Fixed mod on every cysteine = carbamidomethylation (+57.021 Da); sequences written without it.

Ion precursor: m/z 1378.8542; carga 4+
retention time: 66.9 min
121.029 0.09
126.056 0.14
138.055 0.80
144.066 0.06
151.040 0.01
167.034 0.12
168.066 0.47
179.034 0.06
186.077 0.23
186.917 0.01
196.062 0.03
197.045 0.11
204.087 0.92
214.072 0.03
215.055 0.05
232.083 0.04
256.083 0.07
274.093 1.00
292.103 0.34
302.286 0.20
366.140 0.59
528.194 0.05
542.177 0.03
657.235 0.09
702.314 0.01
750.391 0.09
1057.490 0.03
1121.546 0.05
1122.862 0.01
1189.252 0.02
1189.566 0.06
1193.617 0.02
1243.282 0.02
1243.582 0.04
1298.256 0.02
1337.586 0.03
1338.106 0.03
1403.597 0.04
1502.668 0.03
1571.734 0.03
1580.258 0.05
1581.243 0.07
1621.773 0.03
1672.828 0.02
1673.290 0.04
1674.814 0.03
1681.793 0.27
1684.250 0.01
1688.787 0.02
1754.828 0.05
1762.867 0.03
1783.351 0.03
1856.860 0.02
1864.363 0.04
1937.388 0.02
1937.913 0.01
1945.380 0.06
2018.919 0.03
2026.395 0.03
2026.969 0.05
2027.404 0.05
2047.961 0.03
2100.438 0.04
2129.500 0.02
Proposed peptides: no peptide assigned

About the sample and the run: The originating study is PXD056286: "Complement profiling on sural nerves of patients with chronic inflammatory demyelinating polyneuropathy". The sample under study is from Homo sapiens. Recorded for this sample: material: sural nerve. The digest was prepared with trypsin. Fragmentation: HCD; instrument: Q Exactive HF.